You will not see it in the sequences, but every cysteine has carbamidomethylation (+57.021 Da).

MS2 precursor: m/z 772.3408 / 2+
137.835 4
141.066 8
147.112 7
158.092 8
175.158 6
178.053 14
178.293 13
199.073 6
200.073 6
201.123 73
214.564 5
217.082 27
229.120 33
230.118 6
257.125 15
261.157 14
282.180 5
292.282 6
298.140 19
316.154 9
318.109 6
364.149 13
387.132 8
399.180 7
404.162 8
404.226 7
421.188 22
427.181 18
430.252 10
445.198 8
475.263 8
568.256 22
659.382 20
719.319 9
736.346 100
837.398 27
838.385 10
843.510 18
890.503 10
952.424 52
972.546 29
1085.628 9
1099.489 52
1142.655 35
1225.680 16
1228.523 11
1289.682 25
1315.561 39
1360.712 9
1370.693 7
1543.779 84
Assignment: DLSEFDTPAFCNK
Estimated confidence: 99%
Modified residues: only the fixed ones; Molecular formula: C67H98N16O24S; Calculated mass: 1542.6661 Da; Precursor mass error: +0.6 ppm; Share of listed intensity explained: 58%; Bonds covered: 10 of 12; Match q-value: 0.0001; From protein: Shugoshin 2A (Sgo2a, Q7TSY8); Residues: 736-748
What each peak is: y1 147.112 | internal SE-H2O 199.073 | a2 201.123 | internal SE 217.082 | b2 229.120 | y2 261.157 | b3-H2O 298.140 | b3 316.154 | internal SEF 364.149 | y3-NH3 404.162 | y3 421.188 | b4-H2O 427.181 | b4 445.198 | y4 568.256 | y6-NH3 719.319 | y6 736.346 | y7 837.398 | y8 952.424 | y9 1099.489 | y10 1228.523 | y11 1315.561

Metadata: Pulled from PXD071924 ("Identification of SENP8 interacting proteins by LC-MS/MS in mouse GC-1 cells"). Species: Mus musculus. Experimental condition: strain: GC-1 spermatogonial cell line; material: cell lysate; extract: anti-Flag immunoprecipitation, in-gel digest. Digestion of the proteins employed trypsin. The mass spectrometer was Orbitrap Fusion Lumos. Peaks come from MaxQuant's processed lists, in which most multiply charged fragments are given as 1+.